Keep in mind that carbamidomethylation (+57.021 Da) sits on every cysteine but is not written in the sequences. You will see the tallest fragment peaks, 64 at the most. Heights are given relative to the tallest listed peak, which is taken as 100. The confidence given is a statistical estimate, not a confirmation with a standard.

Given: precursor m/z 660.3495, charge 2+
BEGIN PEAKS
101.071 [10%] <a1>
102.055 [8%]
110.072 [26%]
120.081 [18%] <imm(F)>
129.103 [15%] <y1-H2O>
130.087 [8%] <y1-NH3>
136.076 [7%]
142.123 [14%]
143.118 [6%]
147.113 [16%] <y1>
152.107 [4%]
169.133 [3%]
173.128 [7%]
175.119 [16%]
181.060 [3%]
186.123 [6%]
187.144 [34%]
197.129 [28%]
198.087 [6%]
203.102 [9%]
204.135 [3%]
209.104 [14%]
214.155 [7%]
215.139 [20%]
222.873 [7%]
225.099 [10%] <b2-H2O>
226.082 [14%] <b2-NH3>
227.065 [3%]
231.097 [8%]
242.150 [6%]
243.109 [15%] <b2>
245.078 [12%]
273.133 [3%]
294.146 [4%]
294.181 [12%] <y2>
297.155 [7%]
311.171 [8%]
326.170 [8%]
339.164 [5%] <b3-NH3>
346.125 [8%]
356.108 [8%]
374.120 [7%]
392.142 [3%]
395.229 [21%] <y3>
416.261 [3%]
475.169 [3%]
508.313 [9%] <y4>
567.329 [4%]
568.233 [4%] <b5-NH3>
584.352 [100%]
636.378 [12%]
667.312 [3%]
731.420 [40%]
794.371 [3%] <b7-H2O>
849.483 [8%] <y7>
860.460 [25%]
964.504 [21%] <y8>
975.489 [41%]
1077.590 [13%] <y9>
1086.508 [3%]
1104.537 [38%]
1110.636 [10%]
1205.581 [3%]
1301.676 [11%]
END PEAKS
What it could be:
- QNIDNVQITFK (99%)
Elemental formula: C58H94N16O19
Monoisotopic mass: 1318.6881 Da
Error: -2.8 ppm
Intensity explained: 25%
From protein: Glucose-6-phosphate 1-dehydrogenase (BJF96_g4706, A0A2J8CK83)
Location: 215-225

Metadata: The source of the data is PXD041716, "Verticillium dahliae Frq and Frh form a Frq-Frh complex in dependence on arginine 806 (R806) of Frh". Species of origin: Verticillium dahliae JR2. The sample: strain: JR2; material: mycelium; medium: simulated xylem medium; time: 2 days; extract: GFP pull-down eluate. The proteins had been digested by trypsin. Acquisition was done on Q Exactive HF. The peak lists were processed by MaxQuant, which moves fragments of known charge to their 1+ m/z.